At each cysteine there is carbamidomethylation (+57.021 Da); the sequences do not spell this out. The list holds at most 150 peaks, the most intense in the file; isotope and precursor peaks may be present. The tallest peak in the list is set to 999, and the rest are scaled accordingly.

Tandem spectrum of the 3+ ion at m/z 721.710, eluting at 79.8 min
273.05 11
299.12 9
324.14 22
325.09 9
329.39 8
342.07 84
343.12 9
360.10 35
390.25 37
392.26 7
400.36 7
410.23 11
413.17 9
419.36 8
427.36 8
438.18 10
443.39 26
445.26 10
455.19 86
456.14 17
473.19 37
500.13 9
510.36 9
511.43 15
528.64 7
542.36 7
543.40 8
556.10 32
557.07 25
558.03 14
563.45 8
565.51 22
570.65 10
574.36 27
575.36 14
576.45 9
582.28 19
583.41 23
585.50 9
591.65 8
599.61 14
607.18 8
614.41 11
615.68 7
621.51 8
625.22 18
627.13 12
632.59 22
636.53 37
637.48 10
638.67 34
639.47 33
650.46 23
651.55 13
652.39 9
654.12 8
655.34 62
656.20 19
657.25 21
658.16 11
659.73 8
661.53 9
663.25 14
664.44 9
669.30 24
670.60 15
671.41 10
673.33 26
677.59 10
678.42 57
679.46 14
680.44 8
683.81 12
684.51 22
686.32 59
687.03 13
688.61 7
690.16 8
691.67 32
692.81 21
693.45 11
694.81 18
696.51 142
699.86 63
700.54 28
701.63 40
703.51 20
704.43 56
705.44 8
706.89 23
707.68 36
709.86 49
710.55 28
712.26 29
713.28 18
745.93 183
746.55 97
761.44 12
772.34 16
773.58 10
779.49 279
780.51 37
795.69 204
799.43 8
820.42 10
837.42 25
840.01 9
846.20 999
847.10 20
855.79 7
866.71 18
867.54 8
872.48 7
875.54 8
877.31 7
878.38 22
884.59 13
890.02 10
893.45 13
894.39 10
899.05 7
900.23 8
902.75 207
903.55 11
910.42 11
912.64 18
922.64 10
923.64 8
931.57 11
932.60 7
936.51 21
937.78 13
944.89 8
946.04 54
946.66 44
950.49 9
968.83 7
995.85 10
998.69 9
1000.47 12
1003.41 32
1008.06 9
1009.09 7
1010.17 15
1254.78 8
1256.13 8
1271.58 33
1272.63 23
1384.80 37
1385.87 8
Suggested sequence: (carb)-DNSITVVDNGRGIPVGIHEK, 0.85; none of these, 0.15
Modified residues: carbamylation on the N-terminus
Share of listed intensity explained: 57%
Cleavages seen: 9 of 19
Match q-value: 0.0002
Organism: Bacillus subtilis
Precursor neutral mass: 2162.108 Da
Fragment matches: 342.07 (b_3-H2O or y_6++); 360.10 (b_3); 390.25 (y_7++); 455.19 (b_4-H2O); 456.14 (b_4-H2O isotope); 473.19 (b_4); 574.36 (b_5); 583.41 (y_5); 636.53 (b_12++); 655.34 (b_6-H2O); 656.20 (b_6-H2O isotope); 673.33 (b_6); 696.51 (y_13++); 745.93 (y_14++); 779.49 (y_7); 780.51 (y_7 isotope); 795.69 (y_15++); 846.20 (y_16++); 902.75 (y_17++); 946.04 (y_18++); 1271.58 (b_12); 1272.63 (b_12 isotope); 1384.80 (b_13); 1385.87 (b_13 isotope)

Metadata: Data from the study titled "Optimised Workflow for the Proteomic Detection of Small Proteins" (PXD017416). Taxon: Bacillus subtilis subsp. subtilis str. 168. The sample: strain: 168 trp+; material: cells; extract: Lys-C digest; method: LTQ Orbitrap Elite, CID. These are CID spectra. Expect fragment mass errors of up to 0.5 m/z.